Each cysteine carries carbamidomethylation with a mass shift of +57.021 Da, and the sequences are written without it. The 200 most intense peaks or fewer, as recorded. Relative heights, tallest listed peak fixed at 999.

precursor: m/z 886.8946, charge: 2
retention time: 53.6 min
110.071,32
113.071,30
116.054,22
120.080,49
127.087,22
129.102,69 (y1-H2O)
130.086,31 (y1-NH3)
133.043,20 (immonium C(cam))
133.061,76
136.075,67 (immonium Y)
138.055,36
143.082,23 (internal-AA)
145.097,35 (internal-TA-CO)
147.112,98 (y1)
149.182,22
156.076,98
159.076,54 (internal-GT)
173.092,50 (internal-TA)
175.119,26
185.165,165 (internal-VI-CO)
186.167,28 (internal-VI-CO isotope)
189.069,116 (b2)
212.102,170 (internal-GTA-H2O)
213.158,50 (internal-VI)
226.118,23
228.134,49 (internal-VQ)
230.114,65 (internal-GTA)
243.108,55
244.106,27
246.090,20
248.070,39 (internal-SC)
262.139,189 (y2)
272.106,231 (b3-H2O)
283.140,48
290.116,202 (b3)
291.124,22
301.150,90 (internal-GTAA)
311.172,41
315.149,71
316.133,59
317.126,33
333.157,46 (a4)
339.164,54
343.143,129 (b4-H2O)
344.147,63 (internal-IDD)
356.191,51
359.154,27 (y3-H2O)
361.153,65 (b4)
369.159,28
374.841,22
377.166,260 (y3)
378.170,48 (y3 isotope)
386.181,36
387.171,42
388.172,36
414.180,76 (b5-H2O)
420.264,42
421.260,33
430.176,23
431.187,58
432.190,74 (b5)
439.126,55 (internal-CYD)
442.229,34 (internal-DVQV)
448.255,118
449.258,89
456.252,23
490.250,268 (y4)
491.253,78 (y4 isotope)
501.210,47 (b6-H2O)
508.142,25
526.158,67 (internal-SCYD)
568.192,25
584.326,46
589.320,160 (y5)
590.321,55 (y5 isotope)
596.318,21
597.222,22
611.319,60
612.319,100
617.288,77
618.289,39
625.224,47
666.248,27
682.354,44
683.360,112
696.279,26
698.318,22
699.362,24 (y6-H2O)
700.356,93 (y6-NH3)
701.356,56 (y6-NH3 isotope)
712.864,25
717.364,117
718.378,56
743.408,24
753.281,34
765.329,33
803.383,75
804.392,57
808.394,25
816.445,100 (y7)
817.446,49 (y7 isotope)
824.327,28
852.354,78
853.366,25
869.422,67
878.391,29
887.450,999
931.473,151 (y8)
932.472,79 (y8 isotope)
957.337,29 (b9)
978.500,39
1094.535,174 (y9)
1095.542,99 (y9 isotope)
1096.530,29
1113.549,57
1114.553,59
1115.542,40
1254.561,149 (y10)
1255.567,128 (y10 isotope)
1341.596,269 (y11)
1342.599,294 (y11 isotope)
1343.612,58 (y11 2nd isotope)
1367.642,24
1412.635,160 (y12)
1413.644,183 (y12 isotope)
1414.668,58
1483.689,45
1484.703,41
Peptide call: MGTAASCYDVQVIDDK
Certainty: 0.99
Formula: C73H117N19O28S2 | Calculated monoisotopic mass: 1771.7757 Da | Matched intensity: 57% | Protein's organism: Homo sapiens | Measured neutral mass: 1771.775 Da | Termini: one end was not made by the enzyme

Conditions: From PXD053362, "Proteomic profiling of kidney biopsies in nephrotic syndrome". The sample was taken from Homo sapiens. Protein digestion was performed with trypsin. Fragmentation: HCD; instrument: Orbitrap Exploris 480.